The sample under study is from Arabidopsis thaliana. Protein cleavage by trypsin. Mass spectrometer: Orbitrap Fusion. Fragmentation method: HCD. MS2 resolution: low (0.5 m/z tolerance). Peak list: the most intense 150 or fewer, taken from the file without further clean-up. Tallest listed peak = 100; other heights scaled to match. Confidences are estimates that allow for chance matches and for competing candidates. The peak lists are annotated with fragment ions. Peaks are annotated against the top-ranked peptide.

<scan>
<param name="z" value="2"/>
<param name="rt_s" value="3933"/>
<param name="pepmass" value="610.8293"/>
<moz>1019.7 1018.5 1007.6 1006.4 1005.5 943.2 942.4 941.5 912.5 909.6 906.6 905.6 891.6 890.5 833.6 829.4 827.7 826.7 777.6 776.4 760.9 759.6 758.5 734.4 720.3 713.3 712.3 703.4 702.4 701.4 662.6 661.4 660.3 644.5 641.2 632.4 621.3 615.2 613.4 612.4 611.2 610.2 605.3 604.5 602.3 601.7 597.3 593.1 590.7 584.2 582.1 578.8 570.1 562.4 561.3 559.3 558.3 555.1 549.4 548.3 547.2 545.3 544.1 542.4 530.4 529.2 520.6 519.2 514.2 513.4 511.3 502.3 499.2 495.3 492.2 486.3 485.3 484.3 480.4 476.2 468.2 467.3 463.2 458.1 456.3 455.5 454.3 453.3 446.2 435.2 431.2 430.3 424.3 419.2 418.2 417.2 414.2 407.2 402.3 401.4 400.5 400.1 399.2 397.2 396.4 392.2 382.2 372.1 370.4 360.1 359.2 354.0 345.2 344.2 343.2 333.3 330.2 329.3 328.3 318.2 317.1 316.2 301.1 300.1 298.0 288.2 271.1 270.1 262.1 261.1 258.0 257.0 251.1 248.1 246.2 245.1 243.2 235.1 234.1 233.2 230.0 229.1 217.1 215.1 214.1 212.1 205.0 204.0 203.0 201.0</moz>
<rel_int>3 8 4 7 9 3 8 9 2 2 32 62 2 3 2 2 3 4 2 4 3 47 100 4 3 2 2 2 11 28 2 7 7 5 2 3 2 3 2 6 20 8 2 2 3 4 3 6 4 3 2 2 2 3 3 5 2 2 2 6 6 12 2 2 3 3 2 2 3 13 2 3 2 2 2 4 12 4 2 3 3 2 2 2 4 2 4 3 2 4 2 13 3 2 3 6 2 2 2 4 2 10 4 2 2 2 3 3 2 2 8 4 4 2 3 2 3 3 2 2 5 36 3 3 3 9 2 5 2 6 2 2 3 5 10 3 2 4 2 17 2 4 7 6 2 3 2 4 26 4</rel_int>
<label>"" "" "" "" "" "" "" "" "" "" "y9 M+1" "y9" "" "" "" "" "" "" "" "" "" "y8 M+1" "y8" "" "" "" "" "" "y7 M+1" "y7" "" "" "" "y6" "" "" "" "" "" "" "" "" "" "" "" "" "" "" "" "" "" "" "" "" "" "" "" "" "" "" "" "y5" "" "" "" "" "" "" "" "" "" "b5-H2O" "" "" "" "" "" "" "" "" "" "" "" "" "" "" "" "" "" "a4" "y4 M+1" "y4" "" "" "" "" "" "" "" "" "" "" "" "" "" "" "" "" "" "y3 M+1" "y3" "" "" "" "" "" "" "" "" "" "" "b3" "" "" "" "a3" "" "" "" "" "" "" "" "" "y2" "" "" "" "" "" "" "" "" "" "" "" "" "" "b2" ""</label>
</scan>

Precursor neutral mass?
1219.644 Da, found by subtracting 1.00728 from the m/z and multiplying the difference by 2.

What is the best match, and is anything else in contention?
1. SDLFGGVDAIVK: 0.99

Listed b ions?
b2 and b3.